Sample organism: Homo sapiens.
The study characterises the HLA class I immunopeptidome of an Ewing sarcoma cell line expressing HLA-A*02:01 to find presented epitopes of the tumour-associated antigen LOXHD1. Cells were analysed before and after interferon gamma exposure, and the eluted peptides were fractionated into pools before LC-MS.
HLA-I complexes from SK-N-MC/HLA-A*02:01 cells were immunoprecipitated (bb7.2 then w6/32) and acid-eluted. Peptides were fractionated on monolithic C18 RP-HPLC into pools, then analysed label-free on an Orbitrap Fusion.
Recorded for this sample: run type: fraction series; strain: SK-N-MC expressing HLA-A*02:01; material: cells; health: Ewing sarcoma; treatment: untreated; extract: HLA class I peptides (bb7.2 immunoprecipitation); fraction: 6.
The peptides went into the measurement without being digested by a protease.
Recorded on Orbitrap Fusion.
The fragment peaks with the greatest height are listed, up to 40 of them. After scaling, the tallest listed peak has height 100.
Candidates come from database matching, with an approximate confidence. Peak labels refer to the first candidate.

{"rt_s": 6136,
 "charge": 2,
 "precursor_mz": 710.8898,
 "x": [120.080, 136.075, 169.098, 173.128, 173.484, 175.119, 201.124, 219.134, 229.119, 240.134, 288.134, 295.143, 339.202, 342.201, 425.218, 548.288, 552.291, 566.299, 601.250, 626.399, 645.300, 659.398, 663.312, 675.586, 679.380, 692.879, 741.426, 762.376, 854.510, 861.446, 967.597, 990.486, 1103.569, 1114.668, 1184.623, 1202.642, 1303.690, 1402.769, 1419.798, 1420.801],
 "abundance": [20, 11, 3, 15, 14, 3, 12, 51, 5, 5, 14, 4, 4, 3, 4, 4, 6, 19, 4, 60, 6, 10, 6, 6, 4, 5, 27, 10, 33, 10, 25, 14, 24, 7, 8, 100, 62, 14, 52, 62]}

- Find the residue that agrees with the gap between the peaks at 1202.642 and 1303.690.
  Taking the difference yields 101.048, in agreement with threonine (T), residue mass 101.048.

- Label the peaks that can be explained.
  Y immonium at 136.075, a2 at 173.128, b2 at 201.124, y2 at 219.134, internal VE at 229.119, internal VEL at 342.201, b7-H2O at 645.300, y6 at 659.398, b7 at 663.312, b8 at 762.376, b9 at 861.446, b10 at 990.486, b11 at 1103.569, b12-H2O at 1184.623, b12 at 1202.642, b13 at 1303.690

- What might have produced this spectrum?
    SLYGGNAVVELVTV (high)